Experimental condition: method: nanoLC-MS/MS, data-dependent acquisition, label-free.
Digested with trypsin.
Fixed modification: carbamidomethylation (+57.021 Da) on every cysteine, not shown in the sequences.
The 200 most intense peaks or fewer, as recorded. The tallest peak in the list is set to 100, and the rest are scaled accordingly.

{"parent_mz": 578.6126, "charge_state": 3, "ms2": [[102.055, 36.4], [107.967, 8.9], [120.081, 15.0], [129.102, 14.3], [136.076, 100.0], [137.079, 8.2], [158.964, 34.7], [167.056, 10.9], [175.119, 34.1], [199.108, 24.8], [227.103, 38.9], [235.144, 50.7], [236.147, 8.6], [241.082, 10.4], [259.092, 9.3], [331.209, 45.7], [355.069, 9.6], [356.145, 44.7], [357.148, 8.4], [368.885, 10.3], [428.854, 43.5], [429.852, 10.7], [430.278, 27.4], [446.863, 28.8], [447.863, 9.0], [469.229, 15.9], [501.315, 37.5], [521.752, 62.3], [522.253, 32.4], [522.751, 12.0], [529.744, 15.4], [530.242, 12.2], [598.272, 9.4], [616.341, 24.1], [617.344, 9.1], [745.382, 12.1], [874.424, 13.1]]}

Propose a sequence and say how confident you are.
YVPEELEEEDAVGVR (99%)

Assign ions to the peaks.
immonium E 102.055, immonium Y 136.076, immonium Y isotope 137.079, y(1) 175.119, int PE-CO 199.108, int PE 227.103, a(2) 235.144, a(2) isotope 236.147, int EE-H2O 241.082, int EE 259.092, y(3) 331.209, int PEE 356.145, int PEE isotope 357.148, y(4) 430.278, int PEEL 469.229, y(5) 501.315, int PEELE 598.272, y(6) 616.341, y(6) isotope 617.344, y(7) 745.382, y(8) 874.424